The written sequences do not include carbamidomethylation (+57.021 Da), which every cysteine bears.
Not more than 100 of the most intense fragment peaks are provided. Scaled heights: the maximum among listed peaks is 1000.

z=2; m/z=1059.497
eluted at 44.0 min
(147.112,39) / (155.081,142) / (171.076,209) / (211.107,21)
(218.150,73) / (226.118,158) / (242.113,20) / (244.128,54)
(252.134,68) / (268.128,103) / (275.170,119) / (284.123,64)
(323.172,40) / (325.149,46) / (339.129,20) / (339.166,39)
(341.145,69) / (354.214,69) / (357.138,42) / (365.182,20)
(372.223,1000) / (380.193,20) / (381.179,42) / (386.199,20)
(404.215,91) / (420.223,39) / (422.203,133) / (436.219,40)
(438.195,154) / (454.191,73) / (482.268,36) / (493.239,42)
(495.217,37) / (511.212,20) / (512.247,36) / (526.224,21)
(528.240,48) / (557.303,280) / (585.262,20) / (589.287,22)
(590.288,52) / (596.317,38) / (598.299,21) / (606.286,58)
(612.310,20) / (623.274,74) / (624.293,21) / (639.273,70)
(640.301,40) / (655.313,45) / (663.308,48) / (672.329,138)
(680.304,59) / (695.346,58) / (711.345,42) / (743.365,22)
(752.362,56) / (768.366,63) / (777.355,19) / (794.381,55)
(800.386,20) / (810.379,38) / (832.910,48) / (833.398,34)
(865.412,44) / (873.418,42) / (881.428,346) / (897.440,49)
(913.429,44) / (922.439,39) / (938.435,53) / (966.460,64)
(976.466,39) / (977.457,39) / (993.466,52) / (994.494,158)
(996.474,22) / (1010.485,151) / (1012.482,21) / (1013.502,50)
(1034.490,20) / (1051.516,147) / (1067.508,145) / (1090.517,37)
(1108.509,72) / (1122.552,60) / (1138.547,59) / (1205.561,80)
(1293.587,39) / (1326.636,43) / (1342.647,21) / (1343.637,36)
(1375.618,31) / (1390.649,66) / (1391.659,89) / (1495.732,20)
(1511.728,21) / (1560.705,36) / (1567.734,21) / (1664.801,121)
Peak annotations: no assignments
Match: unknown
Observed mass: 2116.979 Da

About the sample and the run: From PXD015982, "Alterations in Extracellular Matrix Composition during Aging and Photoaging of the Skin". Organism: Homo sapiens. The sample: material: skin, forearm (sun-exposed); extract: insoluble ECM fraction (CNBr digest). Proteolysis was carried out with trypsin. The data come from LTQ Orbitrap Velos.